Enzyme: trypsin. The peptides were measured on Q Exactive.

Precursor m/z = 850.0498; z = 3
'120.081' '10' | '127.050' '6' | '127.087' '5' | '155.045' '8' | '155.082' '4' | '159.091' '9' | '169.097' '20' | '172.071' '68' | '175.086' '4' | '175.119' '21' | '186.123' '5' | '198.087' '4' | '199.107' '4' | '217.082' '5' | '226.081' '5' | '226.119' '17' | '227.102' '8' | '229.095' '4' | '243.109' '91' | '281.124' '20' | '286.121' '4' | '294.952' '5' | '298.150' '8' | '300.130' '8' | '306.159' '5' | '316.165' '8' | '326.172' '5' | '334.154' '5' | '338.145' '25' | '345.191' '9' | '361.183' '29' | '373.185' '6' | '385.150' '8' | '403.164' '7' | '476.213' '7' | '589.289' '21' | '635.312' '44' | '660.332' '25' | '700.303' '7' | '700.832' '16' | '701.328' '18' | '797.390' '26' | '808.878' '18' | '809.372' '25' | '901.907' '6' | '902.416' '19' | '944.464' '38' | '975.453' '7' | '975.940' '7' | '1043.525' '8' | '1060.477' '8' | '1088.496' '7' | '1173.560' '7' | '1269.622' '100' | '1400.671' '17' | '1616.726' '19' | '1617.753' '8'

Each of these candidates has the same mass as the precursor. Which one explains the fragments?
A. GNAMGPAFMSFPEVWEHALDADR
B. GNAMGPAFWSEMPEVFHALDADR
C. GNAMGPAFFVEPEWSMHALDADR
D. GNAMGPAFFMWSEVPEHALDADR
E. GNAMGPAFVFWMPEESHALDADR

Which one? B, GNAMGPAFWSEMPEVFHALDADR. Count of matched b and y ions: 10 for A, 18 for B, 10 for C, 10 for D and 10 for E.

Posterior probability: 99%
Peak assignments: Imm-F = 120.081 | int. GP-28 = 127.087 | b2-17 = 155.045 | int. GP = 155.082 | Imm-W = 159.091 | int. PA = 169.097 | b2 = 172.071 | y1 = 175.119 | int. PE-28 = 199.107 | int. SE = 217.082 | b3-17 = 226.081 | int. GPA = 226.119 | int. PE = 227.102 | b3 = 243.109 | int. MGP = 286.121 | int. FW-28 = 306.159 | int. PAF = 316.165 | int. PEV = 326.172 | int. FW = 334.154 | y3 = 361.183 | int. GPAF = 373.185 | int. WSE-18 = 385.150 | int. WSE = 403.164 | y4 = 476.213 | y5 = 589.289 | y11^2+ = 635.312 | y6 = 660.332 | y12^2+ = 700.832 | y12^2+ iso1 = 701.328 | y7 = 797.390 | y14^2+ = 808.878 | y14^2+ iso1 = 809.372 | y15^2+ = 901.907 | y8 = 944.464 | y16^2+ = 975.453 | y16^2+ iso1 = 975.940 | y9 = 1043.525 | y11 = 1269.622 | y12 = 1400.671 | y14 = 1616.726 | y14 iso1 = 1617.753